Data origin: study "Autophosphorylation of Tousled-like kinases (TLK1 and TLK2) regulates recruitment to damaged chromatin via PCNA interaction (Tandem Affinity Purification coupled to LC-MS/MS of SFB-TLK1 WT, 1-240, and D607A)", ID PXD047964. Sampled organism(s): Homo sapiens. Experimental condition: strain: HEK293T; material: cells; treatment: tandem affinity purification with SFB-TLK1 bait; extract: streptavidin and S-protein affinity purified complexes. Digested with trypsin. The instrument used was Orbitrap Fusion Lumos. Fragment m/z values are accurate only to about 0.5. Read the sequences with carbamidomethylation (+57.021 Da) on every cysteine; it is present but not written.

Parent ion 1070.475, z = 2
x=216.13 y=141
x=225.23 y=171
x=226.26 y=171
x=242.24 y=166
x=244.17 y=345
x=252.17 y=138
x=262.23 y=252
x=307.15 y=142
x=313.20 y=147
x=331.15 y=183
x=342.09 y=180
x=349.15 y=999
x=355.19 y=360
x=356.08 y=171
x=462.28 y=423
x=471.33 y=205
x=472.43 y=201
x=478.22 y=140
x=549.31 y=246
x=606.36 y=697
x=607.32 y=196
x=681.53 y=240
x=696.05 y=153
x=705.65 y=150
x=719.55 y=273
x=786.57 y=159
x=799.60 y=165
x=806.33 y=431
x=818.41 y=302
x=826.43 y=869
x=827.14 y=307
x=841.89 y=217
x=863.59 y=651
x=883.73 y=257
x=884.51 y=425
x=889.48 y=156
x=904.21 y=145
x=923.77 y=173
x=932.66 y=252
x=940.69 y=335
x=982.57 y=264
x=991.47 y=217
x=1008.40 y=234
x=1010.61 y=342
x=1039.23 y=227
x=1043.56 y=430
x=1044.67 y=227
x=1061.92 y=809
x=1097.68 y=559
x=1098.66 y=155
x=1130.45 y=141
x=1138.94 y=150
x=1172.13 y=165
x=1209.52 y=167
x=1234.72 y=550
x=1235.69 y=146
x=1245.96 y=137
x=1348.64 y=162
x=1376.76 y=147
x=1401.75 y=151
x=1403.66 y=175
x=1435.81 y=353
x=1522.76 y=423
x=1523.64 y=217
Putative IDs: {"ASTNN(+0.98)ESSNHSFGSLGSLSDK": "85%", "ASTN(+0.98)NESSNHSFGSLGSLSDK": "10%"}
Too few site-determining ions to place the modification firmly.
PTMs: deamidation on N5
Calculated mass: 2138.9352 Da
Order not fixed by the main ion series: A1-S2, T3-N5, D20-K21
Peak assignments under the best match:
m/z 262.23: y(2)
m/z 349.15: y(3)
m/z 462.28: y(4)
m/z 549.31: y(5)
m/z 606.36: y(6)
m/z 719.55: y(7)
m/z 806.33: y(8)
m/z 863.59: y(9)
m/z 1010.61: y(10)
m/z 1097.68: y(11)
m/z 1234.72: y(12)
m/z 1348.64: y(13)
m/z 1435.81: y(14)
m/z 1522.76: y(15)
m/z 826.43: y(16)++
m/z 991.47: y(19)++
m/z 1043.56: b(10)
m/z 1130.45: b(11)
m/z 331.15: y(3)-H2O
m/z 242.24: b(3)-H2O
m/z 471.33: b(5)-H2O
m/z 889.48: b(9)-NH3
m/z 1403.66: b(14)-H2O
m/z 1061.92: parent-H2O++
m/z 607.32: y(6) iso1
m/z 1044.67: b(10) iso1
m/z 1098.66: y(11) iso1
m/z 1235.69: y(12) iso1
m/z 1523.64: y(15) iso1